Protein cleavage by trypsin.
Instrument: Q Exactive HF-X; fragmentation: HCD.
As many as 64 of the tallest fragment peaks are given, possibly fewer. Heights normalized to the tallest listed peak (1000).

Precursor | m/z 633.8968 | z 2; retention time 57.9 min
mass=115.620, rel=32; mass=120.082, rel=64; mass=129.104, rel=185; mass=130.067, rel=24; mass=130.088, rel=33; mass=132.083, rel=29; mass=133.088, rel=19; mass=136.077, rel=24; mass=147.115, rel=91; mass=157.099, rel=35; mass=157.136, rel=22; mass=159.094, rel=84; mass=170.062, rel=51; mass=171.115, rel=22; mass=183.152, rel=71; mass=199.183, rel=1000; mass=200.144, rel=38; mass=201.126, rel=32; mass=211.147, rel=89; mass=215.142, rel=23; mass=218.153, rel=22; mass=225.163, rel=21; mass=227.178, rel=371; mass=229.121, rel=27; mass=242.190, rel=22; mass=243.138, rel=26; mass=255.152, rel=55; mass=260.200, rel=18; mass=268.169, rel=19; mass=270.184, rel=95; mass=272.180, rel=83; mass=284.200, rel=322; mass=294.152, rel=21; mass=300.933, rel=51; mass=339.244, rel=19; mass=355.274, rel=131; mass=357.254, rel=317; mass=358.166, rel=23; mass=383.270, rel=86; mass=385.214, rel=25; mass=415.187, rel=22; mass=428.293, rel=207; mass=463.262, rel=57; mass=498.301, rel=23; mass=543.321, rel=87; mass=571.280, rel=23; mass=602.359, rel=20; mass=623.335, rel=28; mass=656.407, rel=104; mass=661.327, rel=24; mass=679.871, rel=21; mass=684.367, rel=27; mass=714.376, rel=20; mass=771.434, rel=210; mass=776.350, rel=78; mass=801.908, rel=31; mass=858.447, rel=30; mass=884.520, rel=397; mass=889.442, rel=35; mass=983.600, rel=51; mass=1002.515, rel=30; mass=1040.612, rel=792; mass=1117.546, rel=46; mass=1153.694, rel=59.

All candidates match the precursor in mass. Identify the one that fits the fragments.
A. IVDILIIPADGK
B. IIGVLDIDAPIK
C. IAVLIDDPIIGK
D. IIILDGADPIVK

Answer: B, IIGVLDIDAPIK.

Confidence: strong, 95%
Peak assignments:
m/z 147.12: y1+
m/z 260.20: y2+
m/z 357.25: y3+
m/z 428.29: y4+
m/z 543.32: y5+
m/z 656.41: y6+
m/z 771.43: y7+
m/z 884.52: y8+
m/z 1040.61: y10+
m/z 1153.69: y11+
m/z 227.18: b2+
m/z 284.20: b3+
m/z 383.27: b4+
m/z 129.10: y1-H2O+
m/z 130.09: y1-NH3+
m/z 242.19: y2-H2O+
m/z 339.24: y3-H2O+
m/z 199.18: a2+
m/z 355.27: a4+
m/z 157.10: int. GV
m/z 171.12: int. IG
m/z 183.15: int. PI-CO
m/z 201.13: int. LD-CO
m/z 211.15: int. PI
m/z 229.12: int. LD
m/z 270.18: int. IGV
m/z 385.21: int. GVLD
m/z 415.19: int. DIDA